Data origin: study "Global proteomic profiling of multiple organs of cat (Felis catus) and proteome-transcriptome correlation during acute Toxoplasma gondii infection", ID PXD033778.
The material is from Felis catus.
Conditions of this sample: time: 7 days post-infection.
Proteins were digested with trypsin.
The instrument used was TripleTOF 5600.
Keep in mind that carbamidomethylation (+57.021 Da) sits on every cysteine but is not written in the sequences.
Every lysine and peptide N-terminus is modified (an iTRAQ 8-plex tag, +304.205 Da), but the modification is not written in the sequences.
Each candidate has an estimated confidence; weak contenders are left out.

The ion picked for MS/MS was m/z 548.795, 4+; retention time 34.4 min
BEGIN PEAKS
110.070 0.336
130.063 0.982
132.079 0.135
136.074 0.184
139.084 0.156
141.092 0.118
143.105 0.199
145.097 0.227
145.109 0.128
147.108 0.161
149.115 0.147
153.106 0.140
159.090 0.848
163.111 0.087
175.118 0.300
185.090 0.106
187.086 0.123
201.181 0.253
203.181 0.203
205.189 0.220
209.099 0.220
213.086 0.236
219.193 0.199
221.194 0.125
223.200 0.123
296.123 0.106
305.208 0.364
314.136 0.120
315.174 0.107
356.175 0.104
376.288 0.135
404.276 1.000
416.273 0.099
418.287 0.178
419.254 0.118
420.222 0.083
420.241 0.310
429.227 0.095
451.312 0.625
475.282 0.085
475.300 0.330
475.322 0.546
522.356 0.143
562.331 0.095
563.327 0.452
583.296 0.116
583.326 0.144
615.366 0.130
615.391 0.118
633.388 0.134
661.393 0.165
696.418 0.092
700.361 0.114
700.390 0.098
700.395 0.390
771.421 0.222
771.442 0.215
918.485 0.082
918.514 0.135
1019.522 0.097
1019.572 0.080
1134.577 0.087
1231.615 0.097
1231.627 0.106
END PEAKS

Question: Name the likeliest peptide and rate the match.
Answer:
#1 VAWTAQPDTFAHFQLR (99%)

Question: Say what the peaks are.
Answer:
m/z 110.070: immonium H
m/z 159.090: immonium W
m/z 175.118: y1
m/z 376.288: a1
m/z 404.276: b1
m/z 475.322: b2
m/z 563.327: y4
m/z 633.388: a3
m/z 661.393: b3
m/z 700.390: y5
m/z 771.421: y6
m/z 918.485: y7
m/z 1019.522: y8
m/z 1134.577: y9
m/z 1231.627: y10